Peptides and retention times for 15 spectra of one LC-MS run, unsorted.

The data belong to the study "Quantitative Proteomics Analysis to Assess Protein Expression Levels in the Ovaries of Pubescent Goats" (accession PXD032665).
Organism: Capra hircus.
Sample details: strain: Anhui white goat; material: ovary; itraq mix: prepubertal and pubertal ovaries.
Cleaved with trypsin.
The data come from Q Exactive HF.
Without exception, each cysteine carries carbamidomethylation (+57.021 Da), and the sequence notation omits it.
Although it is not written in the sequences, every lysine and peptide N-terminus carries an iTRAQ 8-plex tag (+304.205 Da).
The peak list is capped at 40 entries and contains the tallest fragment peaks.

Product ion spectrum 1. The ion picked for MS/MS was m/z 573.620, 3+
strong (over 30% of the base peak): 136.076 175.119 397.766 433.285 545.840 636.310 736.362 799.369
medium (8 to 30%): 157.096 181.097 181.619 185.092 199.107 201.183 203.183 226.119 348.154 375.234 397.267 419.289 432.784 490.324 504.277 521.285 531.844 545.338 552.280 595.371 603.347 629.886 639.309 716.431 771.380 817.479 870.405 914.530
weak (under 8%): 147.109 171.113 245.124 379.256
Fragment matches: 175.119 [y1]; 552.280 [y4]; 639.309 [y5]; 736.362 [y6]; 521.285 [b2]; 636.310 [b3]; 799.369 [b4]; 870.405 [b5]; 771.380 [a4]; 348.154 [int(PSY)]; 136.076 [imm(Y)]
Peptide: SEDYALPSYVDR (99%)
Eluted at 38.8 min

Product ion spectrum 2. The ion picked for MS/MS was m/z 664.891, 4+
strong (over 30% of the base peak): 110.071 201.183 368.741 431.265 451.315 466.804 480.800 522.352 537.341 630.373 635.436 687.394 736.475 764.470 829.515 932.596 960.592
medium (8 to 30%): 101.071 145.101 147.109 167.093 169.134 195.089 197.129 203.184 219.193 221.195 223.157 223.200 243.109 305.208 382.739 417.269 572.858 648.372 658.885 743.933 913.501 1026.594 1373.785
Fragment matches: 451.315 [y1]; 522.352 [y2]; 635.436 [y3]; 829.515 [y5]; 764.470 [b4]; 382.739 [b4++]; 431.265 [b5++]; 960.592 [b6]; 480.800 [b6++]; 537.341 [b7++]; 572.858 [b8++]; 630.373 [b9++]; 658.885 [b10++]; 1373.785 [b11]; 687.394 [b11++]; 743.933 [b12++]; 648.372 [b3-NH3]; 736.475 [a4]; 932.596 [a6]; 167.093 [int(GH-CO)]; 169.134 [int(VP-CO)]; 195.089 [int(GH)]; 197.129 [int(VP)]; 243.109 [int(QN)]; 101.071 [imm(Q)]; 110.071 [imm(H)]
Peptide: RFGVPVIADGGIQNVGHIAK (99%)
Eluted at 43.9 min

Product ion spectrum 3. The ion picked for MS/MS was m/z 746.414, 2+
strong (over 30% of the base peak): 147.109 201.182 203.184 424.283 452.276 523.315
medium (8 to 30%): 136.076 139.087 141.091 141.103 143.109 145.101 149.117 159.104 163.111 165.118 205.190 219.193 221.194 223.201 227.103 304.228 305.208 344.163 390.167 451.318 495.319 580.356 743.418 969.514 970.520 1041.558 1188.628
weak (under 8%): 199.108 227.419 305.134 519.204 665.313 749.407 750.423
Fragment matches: 451.318 [y1]; 580.356 [y2]; 743.418 [y3]; 969.514 [y5]; 452.276 [b1]; 523.315 [b2]; 749.407 [b4]; 424.283 [a1]; 495.319 [a2]; 519.204 [int(PEYE)]; 136.076 [imm(Y)]; 305.208 [cleaved tag]
Peptide: FAPEYEK (98%)
Eluted at 33.8 min

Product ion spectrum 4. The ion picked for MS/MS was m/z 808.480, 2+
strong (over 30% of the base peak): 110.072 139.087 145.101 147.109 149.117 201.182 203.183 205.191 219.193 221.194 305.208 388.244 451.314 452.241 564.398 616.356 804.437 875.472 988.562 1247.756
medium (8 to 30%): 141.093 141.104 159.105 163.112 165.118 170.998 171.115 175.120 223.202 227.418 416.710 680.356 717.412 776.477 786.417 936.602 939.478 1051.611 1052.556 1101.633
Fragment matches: 451.314 [y1]; 564.398 [y2]; 936.602 [y6]; 1051.611 [y7]; 452.241 [b1]; 680.356 [b3]; 939.478 [b6]; 1052.556 [b7]; 616.356 [b3-CH4SO]; 804.437 [b5-CH4SO]; 875.472 [b6-CH4SO]; 988.562 [b7-CH4SO]; 1101.633 [b8-CH4SO]; 776.477 [precursor-CH4SO++]
Peptide: M[Oxidation]LDTSALLK (99%)
Eluted at 41.1 min

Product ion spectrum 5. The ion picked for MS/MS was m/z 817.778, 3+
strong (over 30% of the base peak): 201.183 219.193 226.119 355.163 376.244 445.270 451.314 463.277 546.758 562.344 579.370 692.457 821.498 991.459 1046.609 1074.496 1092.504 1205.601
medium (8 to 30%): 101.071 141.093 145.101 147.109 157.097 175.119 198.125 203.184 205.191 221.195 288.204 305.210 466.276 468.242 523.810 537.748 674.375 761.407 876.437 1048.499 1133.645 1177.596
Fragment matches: 451.314 [y1]; 579.370 [y2]; 692.457 [y3]; 821.498 [y4]; 1046.609 [y6]; 523.810 [y6++]; 1133.645 [y7]; 376.244 [b1]; 463.277 [b2]; 674.375 [b4]; 761.407 [b5]; 876.437 [b6]; 991.459 [b7]; 1092.504 [b8]; 1205.601 [b9]; 562.344 [y2-NH3]; 466.276 [y5-H2O++]; 445.270 [b2-H2O]; 1074.496 [b8-H2O]; 1177.596 [a9]; 226.119 [int(PQ)]; 468.242 [int(PQEL)]; 101.071 [imm(Q)]; 305.210 [cleaved tag]
Peptide: ASPNSDDTILSPQELQK (99%)
Eluted at 40.9 min

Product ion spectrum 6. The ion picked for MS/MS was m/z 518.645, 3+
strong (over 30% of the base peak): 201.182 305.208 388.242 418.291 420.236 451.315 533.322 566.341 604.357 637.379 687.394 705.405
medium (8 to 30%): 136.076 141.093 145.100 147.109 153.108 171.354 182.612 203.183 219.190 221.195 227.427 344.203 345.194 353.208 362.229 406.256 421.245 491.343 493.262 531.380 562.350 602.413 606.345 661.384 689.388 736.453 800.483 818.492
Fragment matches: 451.315 [y1]; 566.341 [y2]; 637.379 [y3]; 736.453 [y4]; 420.236 [b1]; 533.322 [b2]; 604.357 [b3]; 705.405 [b4]; 818.492 [b5]; 687.394 [b4-H2O]; 800.483 [b5-H2O]
Peptide: DIATIVADK (99%)
Eluted at 41.2 min

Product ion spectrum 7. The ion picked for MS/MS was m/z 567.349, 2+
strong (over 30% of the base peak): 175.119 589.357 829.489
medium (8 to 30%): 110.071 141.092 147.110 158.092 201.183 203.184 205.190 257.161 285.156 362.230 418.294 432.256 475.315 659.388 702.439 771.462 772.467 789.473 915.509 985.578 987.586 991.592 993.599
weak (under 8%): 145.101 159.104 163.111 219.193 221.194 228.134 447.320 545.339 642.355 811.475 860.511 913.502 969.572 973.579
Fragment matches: 175.119 [y1]; 432.256 [y4]; 545.339 [y5]; 659.388 [y6]; 772.467 [y7]; 362.230 [b1]; 475.315 [b2]; 589.357 [b3]; 702.439 [b4]; 789.473 [b5]; 860.511 [b6]; 158.092 [y1-NH3]; 257.161 [y2-NH3]; 642.355 [y6-NH3]; 771.462 [b5-H2O]; 447.320 [a2]
Peptide: GLNISAVR (99%)
Eluted at 35.0 min

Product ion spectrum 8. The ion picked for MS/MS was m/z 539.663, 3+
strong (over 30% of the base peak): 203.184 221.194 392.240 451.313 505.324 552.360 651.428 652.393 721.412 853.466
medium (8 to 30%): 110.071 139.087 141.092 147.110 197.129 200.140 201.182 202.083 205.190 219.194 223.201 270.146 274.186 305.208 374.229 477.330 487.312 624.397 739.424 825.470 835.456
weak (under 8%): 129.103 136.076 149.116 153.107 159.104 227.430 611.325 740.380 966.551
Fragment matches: 451.313 [y1]; 552.360 [y2]; 651.428 [y3]; 392.240 [b1]; 505.324 [b2]; 652.393 [b3]; 739.424 [b4]; 853.466 [b5]; 966.551 [b6]; 487.312 [b2-H2O]; 721.412 [b4-H2O]; 835.456 [b5-H2O]; 477.330 [a2]; 624.397 [a3]; 825.470 [a5]; 305.208 [cleaved tag]
Peptide: SLFSNIVTK (99%)
Eluted at 46.4 min

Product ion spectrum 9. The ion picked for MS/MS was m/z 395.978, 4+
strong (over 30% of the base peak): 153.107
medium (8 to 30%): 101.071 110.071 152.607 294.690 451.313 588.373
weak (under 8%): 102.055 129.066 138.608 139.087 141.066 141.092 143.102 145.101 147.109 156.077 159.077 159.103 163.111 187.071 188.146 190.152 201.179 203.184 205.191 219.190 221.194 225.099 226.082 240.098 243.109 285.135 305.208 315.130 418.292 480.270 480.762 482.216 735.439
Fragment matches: 451.313 [y1]; 588.373 [y2]; 294.690 [y2++]; 735.439 [y3]; 418.292 [b1]; 480.762 [y5-NH3++]; 101.071 [imm(Q)]; 102.055 [imm(E)]; 110.071 [imm(H)]; 305.208 [cleaved tag]
Peptide: LGEQNFHK (95%)
Eluted at 29.1 min

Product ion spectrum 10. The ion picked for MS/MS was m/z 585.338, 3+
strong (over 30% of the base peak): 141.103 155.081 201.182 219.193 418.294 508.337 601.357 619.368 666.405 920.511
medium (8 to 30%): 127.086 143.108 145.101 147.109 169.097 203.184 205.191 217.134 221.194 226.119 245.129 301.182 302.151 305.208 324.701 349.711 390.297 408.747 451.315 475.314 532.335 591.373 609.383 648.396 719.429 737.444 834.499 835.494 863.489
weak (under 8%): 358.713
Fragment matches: 451.315 [y1]; 508.337 [y2]; 609.383 [y3]; 666.405 [y4]; 737.444 [y5]; 834.499 [y6]; 418.294 [b1]; 475.314 [b2]; 532.335 [b3]; 619.368 [b4]; 863.489 [b6]; 920.511 [b7]; 591.373 [y3-H2O]; 648.396 [y4-H2O]; 324.701 [y4-H2O++]; 719.429 [y5-H2O]; 408.747 [y6-H2O++]; 601.357 [b4-H2O]; 390.297 [a1]; 835.494 [a6]; 127.086 [int(GP-CO)]; 155.081 [int(GP)]; 169.097 [int(PA)]; 217.134 [int(PF-CO)]; 226.119 [int(GPA)]; 245.129 [int(PF)]; 302.151 [int(PFG)]; 305.208 [cleaved tag]
Peptide: LGGSPFGPAGTGK (99%)
Eluted at 38.8 min

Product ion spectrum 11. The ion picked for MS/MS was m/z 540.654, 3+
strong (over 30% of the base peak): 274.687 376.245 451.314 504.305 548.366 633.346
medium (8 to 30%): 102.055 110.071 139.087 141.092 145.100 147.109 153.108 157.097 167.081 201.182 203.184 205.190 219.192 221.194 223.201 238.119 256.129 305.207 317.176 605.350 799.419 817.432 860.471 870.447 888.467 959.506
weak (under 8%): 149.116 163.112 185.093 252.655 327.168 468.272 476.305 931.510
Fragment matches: 451.314 [y1]; 548.366 [y2]; 274.687 [y2++]; 376.245 [b1]; 504.305 [b2]; 633.346 [b3]; 817.432 [b5]; 888.467 [b6]; 959.506 [b7]; 799.419 [b5-H2O]; 870.447 [b6-H2O]; 476.305 [a2]; 605.350 [a3]; 860.471 [a6]; 931.510 [a7]; 157.097 [int(PS-CO)]; 167.081 [int(PS-H2O)]; 185.093 [int(PS)]; 238.119 [int(PSA-H2O)]; 256.129 [int(PSA)]; 102.055 [imm(E)]
Peptide: AQEPSAAIPK (99%)
Eluted at 30.8 min

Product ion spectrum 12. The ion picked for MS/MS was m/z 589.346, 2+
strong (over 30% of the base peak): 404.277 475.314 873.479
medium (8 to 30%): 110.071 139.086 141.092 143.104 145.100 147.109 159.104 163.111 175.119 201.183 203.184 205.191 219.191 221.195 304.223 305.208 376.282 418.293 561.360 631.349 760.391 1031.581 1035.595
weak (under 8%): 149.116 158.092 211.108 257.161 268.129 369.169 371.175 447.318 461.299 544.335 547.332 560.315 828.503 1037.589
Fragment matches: 175.119 [y1]; 560.315 [y5]; 631.349 [y6]; 760.391 [y7]; 418.293 [b1]; 547.332 [b2]; 158.092 [y1-NH3]; 257.161 [y2-NH3]; 305.208 [cleaved tag]
Peptide: LEASAQVR (98%)
Eluted at 28.3 min

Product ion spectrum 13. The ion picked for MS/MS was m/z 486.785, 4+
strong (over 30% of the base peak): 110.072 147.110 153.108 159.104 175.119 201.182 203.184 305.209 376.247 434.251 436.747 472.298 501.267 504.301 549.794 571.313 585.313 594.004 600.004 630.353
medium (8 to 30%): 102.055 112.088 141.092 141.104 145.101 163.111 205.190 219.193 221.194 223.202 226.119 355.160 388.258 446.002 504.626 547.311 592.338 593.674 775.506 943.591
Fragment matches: 175.119 [y1]; 775.506 [y4]; 388.258 [y4++]; 943.591 [y6]; 472.298 [y6++]; 504.301 [y11+++]; 434.251 [b1]; 436.747 [b5++]; 501.267 [b6++]; 549.794 [b7++]; 585.313 [b8++]; 592.338 [y8-NH3++]; 630.353 [b3-NH3]; 226.119 [int(PQ)]; 355.160 [int(PQE)]; 102.055 [imm(E)]; 112.088 [imm(R-NH3)]; 305.209 [cleaved tag]
Peptide: EGRPQEPAPAKR (99%)
Eluted at 19.1 min

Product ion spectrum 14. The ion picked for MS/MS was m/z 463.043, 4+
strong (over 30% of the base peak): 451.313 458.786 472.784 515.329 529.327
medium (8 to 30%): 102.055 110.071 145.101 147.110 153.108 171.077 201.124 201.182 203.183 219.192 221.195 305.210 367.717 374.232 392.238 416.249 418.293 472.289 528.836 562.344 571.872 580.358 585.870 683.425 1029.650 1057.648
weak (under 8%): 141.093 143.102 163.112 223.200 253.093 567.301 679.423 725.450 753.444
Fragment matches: 451.313 [y1]; 580.358 [y2]; 679.423 [y3]; 418.293 [b1]; 367.717 [b3++]; 416.249 [b4++]; 472.784 [b5++]; 1057.648 [b6]; 529.327 [b6++]; 585.870 [b7++]; 562.344 [y2-H2O]; 1029.650 [a6]; 458.786 [precursor-NH3++++]; 102.055 [imm(E)]; 305.210 [cleaved tag]
Peptide: ICRPLLIVEK (99%)
Eluted at 43.2 min

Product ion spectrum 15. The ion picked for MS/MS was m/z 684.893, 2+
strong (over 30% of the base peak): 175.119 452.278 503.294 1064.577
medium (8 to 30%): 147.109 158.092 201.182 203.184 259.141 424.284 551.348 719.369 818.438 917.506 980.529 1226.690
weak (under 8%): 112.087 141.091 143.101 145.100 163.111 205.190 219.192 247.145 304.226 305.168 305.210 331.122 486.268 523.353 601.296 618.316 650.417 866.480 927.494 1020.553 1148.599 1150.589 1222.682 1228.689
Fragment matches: 175.119 [y1]; 503.294 [y5]; 618.316 [y6]; 719.369 [y7]; 818.438 [y8]; 917.506 [y9]; 452.278 [b1]; 551.348 [b2]; 650.417 [b3]; 866.480 [b5]; 980.529 [b7]; 158.092 [y1-NH3]; 259.141 [y2-NH3]; 486.268 [y5-NH3]; 601.296 [y6-NH3]; 424.284 [a1]; 523.353 [a2]; 331.122 [int(TDGG)]; 112.087 [imm(R-NH3)]; 305.210 [cleaved tag]
Peptide: FVVTDGGITR (99%)
Eluted at 39.6 min